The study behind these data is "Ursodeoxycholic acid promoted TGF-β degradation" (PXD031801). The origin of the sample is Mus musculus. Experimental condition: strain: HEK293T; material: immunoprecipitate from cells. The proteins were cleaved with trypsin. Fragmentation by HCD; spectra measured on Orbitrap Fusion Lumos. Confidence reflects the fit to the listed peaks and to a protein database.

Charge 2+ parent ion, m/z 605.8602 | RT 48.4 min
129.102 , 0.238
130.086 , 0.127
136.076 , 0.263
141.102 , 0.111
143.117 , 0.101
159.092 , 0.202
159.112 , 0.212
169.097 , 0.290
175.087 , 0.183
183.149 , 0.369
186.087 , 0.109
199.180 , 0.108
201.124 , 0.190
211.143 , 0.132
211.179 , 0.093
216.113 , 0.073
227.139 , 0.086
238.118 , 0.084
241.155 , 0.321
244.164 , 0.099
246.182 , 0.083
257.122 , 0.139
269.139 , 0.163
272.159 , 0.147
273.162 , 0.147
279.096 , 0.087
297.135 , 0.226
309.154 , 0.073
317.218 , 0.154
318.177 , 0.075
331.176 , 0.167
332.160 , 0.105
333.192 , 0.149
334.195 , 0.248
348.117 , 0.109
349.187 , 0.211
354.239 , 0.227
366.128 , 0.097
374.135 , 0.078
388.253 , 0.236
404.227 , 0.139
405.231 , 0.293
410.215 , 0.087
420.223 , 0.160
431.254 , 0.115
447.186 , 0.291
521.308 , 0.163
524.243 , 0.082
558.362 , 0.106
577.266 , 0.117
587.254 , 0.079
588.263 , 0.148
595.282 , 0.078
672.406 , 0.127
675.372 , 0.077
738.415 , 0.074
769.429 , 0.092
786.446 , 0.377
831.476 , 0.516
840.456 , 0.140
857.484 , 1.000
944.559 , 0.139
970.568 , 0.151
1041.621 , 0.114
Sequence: [Formyl]-VLIANNGIAAVK - 85%
Chemical formula: C54H95N15O16 | Calculated mass: 1209.7081 Da | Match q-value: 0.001
Matched peaks: 246.182: y2, 317.218: y3, 388.253: y4, 558.362: y6, 672.406: y7, 786.446: y8, 857.484: y9, 970.568: y10, 241.155: b2, 354.239: b3, 129.102: y1-18, 130.086: y1-17, 840.456: y9-17, 521.308: b5-18